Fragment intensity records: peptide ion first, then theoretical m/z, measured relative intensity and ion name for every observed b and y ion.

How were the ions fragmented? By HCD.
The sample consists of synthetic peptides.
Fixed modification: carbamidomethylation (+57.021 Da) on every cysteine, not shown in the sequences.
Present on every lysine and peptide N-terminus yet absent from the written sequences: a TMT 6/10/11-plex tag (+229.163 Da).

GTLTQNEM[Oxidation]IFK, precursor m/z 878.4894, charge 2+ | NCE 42
287.192 46 b1
376.276 95 y1
388.239 100 b2
501.323 75 b3
523.344 81 y2
602.371 62 b4
636.428 27 y3
730.430 40 b5
844.473 46 b6
973.515 49 b7

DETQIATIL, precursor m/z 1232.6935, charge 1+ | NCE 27
345.197 7 b1
474.240 14 b2
575.287 15 b3
703.346 59 b4
816.430 100 b5
887.467 92 b6
988.515 88 b7
1101.599 85 b8

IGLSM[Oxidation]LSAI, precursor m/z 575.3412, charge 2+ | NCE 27
132.102 17 y1
203.139 37 y2
290.171 12 y3
343.254 8 b1
403.255 3 y4
513.360 20 b3
600.392 18 b4
747.427 100 b5
860.511 35 b6
947.543 34 b7
1018.580 20 b8

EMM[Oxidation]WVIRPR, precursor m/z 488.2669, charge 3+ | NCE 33
175.119 73 y1
271.182 15 y4++
272.172 75 y2
320.716 15 y5++
359.213 70 b1
413.756 48 y6++
428.273 20 y3
490.253 100 b2
541.357 55 y4
552.794 10 y8++
596.314 10 b7++
637.289 92 b3
640.425 32 y5
644.841 15 b8++
823.368 38 b4
922.436 10 b5

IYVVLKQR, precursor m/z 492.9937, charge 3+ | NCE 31
175.119 21 y1
303.178 2 y2
343.254 10 b1
387.263 2 y4++
436.798 2 y5++
486.332 5 y6++
506.318 12 b2
567.863 27 y7++
587.902 33 b6++
605.386 24 b3
651.931 34 b7++
660.435 100 y3
704.454 18 b4
773.519 2 y4
817.539 1 b5
872.588 3 y5
971.656 2 y6
1134.720 2 y7

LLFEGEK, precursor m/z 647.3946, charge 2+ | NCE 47
343.254 100 b1
376.276 32 y1
456.338 45 b2
505.318 7 y2
562.340 27 y3
603.407 17 b3
691.382 12 y4
732.449 10 b4
789.471 5 b5
838.451 13 y5
918.513 3 b6
951.535 6 y6

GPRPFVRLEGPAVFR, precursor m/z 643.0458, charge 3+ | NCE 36
175.119 100 y1
287.192 5 b1
322.187 11 y2
520.322 11 b7++
540.346 5 b3
572.335 5 y10++
589.346 5 y5
641.385 21 b9++
646.367 37 y6
694.396 11 y12++
753.941 16 b12++
775.410 11 y7
803.475 16 b13++
877.009 32 b14++
888.494 11 y8

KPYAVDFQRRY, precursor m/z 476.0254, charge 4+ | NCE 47
182.081 10 y1
294.218 100 b1++
311.675 8 y4++
338.182 25 y2
342.744 13 b2++
385.209 61 y5++
424.276 94 b3++
442.722 4 y6++
459.794 61 b4++
509.328 8 b5++
527.775 10 y8++
566.842 23 b6++
587.428 17 b1
609.307 6 y9++
657.833 10 y10++
769.410 10 y5

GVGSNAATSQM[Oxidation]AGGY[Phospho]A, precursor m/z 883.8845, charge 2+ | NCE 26
333.085 21 y2
390.106 68 y3
447.128 100 y4
518.165 68 y5
644.357 24 b5
665.200 38 y6
715.394 40 b6
786.431 87 b7
793.259 11 y7
880.291 19 y8
887.478 81 b8
974.510 22 b9
981.338 13 y9
1052.375 12 y10
1102.569 60 b10
1249.604 71 b11
1320.641 83 b12
1377.663 26 b13